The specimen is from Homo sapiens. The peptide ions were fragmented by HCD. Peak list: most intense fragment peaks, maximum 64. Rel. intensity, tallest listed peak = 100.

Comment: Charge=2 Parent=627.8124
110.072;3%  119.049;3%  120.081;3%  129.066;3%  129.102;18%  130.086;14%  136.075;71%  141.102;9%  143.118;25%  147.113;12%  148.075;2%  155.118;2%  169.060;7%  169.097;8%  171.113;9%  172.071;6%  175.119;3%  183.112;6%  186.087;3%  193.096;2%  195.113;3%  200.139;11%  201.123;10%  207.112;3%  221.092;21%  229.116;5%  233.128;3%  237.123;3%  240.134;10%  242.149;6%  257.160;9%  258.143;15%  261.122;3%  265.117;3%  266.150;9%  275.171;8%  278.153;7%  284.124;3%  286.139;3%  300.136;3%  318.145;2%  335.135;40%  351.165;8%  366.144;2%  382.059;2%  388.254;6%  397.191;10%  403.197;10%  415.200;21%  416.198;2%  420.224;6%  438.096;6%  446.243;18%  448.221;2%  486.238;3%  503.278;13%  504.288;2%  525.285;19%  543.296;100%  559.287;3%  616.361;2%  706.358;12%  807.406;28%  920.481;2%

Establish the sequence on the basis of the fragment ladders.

The precursor sits at m/z 627.8124 with charge 2+, so the neutral mass is 1253.610 Da.

The y series is read from the C-terminus and starts from water plus a proton (19.018):
y1 147.113: +128.095 = K
y2 278.153: +131.040 = M
y4 446.243: +168.090 = perhaps A + P (order unknown)
y5 543.296: +97.053 = P
y6 706.358: +163.062 = Y
y7 807.406: +101.048 = T
y8 920.481: +113.075 = L/I
Subtract the last y ion from the whole peptide (MH+): 334.14 = residues not identified by this step

b fragments, read from the N-terminus, starting with one proton (1.007):
b2 221.092: +220.085 = perhaps G + Y (order unknown)
b3 335.135: +114.043 = N
b4 448.221: +113.086 = L/I

That gives <gap 220.085>NLTYP<gap 168.090>MK; these steps do not settle the rest. I and L are not distinguished.

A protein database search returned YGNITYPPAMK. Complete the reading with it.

Gap 220.085 -> YG (220.085)
Gap 168.090 -> PA (168.090)
Its calculated mass is 1253.611 Da, and the precursor gives 1253.610.

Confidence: 0.99
Fragment matches: 543.296 = y5+, 136.075 = immonium Y, 335.135 = b3+, 807.406 = y7+, 221.092 = b2+, 129.102 = y1-H2O+, 446.243 = y4+, 130.086 = y1-NH3+, 147.113 = y1+, 706.358 = y6+, 397.191 = internal PPAM, 141.102 = internal PA-CO, 266.150 = internal PPA, 169.097 = internal PA, 278.153 = y2+, 172.071 = internal GN, 420.224 = a4+, 237.123 = internal TY-CO, 300.136 = internal PAM, 265.117 = internal TY, 195.113 = internal PP, 261.122 = internal YP, 233.128 = internal YP-CO, 920.481 = y8+, 448.221 = b4+, 193.096 = a2+